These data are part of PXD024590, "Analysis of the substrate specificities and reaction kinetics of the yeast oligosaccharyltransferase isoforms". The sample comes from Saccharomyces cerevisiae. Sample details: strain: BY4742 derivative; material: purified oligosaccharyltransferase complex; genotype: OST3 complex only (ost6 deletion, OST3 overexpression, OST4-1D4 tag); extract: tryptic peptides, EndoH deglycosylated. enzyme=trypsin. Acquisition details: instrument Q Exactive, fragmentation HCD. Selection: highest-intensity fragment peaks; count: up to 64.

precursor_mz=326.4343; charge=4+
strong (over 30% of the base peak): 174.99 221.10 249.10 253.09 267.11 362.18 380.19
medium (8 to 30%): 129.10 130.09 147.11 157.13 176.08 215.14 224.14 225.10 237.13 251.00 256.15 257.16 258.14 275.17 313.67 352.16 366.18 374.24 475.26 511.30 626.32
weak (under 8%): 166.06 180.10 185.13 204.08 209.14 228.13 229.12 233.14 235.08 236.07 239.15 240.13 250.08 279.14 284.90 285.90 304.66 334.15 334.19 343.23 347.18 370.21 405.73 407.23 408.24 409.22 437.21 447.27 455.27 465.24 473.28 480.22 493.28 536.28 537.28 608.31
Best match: EHLLAIDHVQK
Match confidence: 0.99
Mods: none
Molecular formula: C58H95N17O17
Error: -0.8 ppm
Measured neutral mass: 1301.708 Da
Order taken from the database: E1-H2
Identified fragments:
ion	m/z
b(2)-H2O	249.10
b(3)	380.19
b(2)	267.11
internal DH	253.09
b(3)-H2O	362.18
internal LA-CO	157.13
internal DHV	352.16
y(1)-H2O	129.10
y(5)	626.32
y(5)^2	313.67
y(1)	147.11
y(3)	374.24
y(1)-NH3	130.09
y(4)	511.30
y(2)-NH3	258.14
internal IDH	366.18
internal DH-CO	225.10
y(4)^2	256.15
y(2)-H2O	257.16
b(4)-H2O	475.26
y(2)	275.17
internal HV	237.13
y(6)^2	370.21
internal HV-CO	209.14
b(4)	493.28
internal VQ	228.13
internal DHVQ	480.22
b(8)^2	465.24
internal AIDH	437.21
internal ID	229.12
internal LA	185.13
y(5)-H2O	608.31
y(5)-H2O^2	304.66
y(7)^2	405.73